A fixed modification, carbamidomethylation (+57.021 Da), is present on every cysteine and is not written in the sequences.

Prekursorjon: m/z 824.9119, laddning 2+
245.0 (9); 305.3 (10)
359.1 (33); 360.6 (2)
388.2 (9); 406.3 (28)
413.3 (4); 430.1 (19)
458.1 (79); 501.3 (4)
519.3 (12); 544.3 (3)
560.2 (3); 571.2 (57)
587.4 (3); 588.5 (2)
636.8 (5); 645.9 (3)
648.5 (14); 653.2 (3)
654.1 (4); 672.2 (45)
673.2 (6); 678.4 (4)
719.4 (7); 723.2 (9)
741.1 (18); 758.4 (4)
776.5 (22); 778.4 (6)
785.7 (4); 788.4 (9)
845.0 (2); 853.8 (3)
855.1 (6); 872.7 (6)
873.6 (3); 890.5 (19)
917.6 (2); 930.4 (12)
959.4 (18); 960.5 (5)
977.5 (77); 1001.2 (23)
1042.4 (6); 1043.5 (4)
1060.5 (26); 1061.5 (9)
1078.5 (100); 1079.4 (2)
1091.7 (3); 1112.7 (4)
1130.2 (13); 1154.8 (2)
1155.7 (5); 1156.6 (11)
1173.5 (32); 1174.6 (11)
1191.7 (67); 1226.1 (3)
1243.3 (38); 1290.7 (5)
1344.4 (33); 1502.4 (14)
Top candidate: FN[Ammonia-loss]NVLTSNGAEITGTK - 0.45; or FNN[Ammonia-loss]VLTSNGAEITGTK - 0.30
The peaks do not settle the modification site.
What each peak is, assuming the first: y3 (305.3); y4 (406.3); y5 (519.3); y6 (648.5); y7 (719.4); y8 (776.5); y9 (890.5); y10 (977.5); y11 (1078.5); y12 (1191.7); y13 (1290.7); y13(2+) (645.9); b2 (245.0); b3 (359.1); b4 (458.1); b5 (571.2); b6 (672.2); b9 (930.4); b10 (1001.2); b11 (1130.2); b12 (1243.3); b13 (1344.4); y4-H2O (388.2); y5-H2O (501.3); y8-H2O (758.4); y10-H2O (959.4); y11-H2O (1060.5); b6-H2O (654.1); b7-H2O (741.1); a4 (430.1); b6 13C (673.2); y11-H2O 13C (1061.5); y11 13C (1079.4)

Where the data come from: Species: Bacillus subtilis subsp. subtilis str. 168. Conditions of this sample: strain: 168; material: cells; medium: LB; extract: anti-FLAG affinity pull-down, in-gel tryptic digest. The peptides result from digestion with trypsin. The peptides were measured on Q Exactive Plus. Fragment tolerance: 0.5 m/z.